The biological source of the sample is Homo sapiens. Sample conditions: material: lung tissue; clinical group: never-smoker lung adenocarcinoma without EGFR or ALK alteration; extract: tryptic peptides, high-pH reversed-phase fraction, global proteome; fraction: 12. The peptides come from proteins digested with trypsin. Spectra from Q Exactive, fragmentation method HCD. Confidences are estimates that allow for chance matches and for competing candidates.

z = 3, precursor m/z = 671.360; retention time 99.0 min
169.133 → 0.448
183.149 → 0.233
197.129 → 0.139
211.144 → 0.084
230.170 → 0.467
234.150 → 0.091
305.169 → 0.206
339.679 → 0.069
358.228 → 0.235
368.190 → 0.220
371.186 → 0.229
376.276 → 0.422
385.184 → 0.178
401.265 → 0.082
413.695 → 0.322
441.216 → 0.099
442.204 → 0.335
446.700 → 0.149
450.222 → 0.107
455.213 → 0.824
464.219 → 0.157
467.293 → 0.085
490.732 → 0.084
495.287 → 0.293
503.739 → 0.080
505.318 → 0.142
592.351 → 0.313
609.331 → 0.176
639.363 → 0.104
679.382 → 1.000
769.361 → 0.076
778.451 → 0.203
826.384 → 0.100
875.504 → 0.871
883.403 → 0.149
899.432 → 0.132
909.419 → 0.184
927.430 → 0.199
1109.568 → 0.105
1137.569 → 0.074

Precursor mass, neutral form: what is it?
2011.058 Da; that is (m/z − 1.00728) times 3.

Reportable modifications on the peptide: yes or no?
Yes. Modification(s): a TMT 6/10/11-plex tag on the N-terminus, carbamidomethylation on C4 and a TMT 6/10/11-plex tag on K14.

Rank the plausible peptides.
(+229.16)-QHNC(+57.02)GTPLPVSSEK(+229.16) (prob. 99%)

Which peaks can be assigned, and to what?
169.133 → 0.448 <int(PV-CO)>
183.149 → 0.233 <int(PL-CO)>
197.129 → 0.139 <int(PV)>
211.144 → 0.084 <int(PL)>
230.170 → 0.467 <tag ion>
234.150 → 0.091 <unknown>
305.169 → 0.206 <b3^2>
339.679 → 0.069 <unknown>
358.228 → 0.235 <b1>
368.190 → 0.220 <unknown>
371.186 → 0.229 <unknown>
376.276 → 0.422 <y1>
385.184 → 0.178 <b4^2>
401.265 → 0.082 <unknown>
413.695 → 0.322 <b5^2>
441.216 → 0.099 <unknown>
442.204 → 0.335 <unknown>
446.700 → 0.149 <unknown>
450.222 → 0.107 <unknown>
455.213 → 0.824 <b6-H2O^2>
464.219 → 0.157 <b6^2>
467.293 → 0.085 <a2>
490.732 → 0.084 <unknown>
495.287 → 0.293 <b2>
503.739 → 0.080 <b7-H2O^2>
505.318 → 0.142 <y2>
592.351 → 0.313 <y3>
609.331 → 0.176 <b3>
639.363 → 0.104 <unknown>
679.382 → 1.000 <y4>
769.361 → 0.076 <b4>
778.451 → 0.203 <y5>
826.384 → 0.100 <b5>
875.504 → 0.871 <y6>
883.403 → 0.149 <unknown>
899.432 → 0.132 <a6>
909.419 → 0.184 <b6-H2O>
927.430 → 0.199 <b6>
1109.568 → 0.105 <a8>
1137.569 → 0.074 <b8>

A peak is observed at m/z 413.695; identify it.
The annotation at m/z 413.695 is b5^2, which stands for the first 5 residues (QHNCG), charge 2+.

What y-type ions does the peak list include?
y1, y2, y3, y4, y5 and y6.

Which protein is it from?
Exocyst complex component 1 (EXOC1, Q9NV70), residues 563 to 576.

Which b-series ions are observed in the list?
b1, b2, b3, b4, b5, b6 and b8.